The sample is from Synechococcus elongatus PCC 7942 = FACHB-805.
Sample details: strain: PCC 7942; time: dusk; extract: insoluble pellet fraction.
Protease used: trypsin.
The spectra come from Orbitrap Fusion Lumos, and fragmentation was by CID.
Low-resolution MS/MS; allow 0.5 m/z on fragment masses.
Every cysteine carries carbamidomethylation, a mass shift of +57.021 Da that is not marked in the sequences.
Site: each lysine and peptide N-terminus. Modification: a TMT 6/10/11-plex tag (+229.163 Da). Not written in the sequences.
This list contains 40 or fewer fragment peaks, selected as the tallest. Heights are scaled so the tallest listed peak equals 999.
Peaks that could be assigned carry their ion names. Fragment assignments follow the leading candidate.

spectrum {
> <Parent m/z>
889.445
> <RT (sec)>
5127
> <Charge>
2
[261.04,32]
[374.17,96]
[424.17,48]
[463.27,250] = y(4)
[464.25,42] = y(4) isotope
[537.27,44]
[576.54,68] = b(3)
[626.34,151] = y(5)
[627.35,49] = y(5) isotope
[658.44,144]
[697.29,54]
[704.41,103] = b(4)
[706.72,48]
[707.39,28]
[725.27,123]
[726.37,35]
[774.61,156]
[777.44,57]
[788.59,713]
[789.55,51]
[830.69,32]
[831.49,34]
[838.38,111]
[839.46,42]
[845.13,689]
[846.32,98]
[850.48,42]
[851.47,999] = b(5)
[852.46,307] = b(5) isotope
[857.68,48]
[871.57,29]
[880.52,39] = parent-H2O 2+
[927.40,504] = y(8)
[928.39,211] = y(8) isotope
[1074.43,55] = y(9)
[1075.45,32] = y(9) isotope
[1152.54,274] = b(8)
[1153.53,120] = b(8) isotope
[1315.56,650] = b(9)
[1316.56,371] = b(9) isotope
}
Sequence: AFQQFP(+15.99)GMYPYLA
Probability: 0.60
Not ruled out: AFQQFPGM(+15.99)YPYLA, probability 0.30
Protein: Photosystem II extrinsic protein U (psbU, Q31M07); Residues: 67-79; Organism: Synechococcus elongatus; Measured neutral mass: 1776.875 Da